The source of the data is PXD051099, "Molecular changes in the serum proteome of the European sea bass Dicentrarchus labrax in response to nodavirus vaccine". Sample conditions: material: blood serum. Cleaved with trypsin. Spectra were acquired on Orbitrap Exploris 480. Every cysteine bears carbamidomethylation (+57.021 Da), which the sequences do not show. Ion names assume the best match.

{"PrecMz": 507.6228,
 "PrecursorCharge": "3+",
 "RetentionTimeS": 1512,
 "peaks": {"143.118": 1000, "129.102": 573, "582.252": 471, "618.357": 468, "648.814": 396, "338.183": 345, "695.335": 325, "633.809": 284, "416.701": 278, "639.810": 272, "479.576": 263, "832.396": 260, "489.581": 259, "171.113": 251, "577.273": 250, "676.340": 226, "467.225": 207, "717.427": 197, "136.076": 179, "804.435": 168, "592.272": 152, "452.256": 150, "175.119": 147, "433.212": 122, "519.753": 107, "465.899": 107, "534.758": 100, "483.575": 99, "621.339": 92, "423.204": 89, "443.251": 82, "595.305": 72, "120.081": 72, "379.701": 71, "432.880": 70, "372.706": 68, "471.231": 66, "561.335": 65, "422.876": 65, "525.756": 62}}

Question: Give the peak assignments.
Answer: 175.119 y1, 561.335 y5, 618.357 y6, 717.427 y7, 577.273 b4, 676.340 b5, 804.435 b6, 452.256 b7++, 443.251 b7-H2O++, 136.076 imm Y

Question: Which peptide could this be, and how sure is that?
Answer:
1. YRQEVKVGALTTR (99%)

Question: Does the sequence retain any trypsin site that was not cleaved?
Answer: Total missed: 2 (after R2 and K6).

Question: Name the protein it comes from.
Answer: Complement component c3-1 (C3, F8R8R0), residues 872 to 884.

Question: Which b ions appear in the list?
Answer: b4, b5, b6 and b7.

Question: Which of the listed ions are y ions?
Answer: y1, y5, y6 and y7.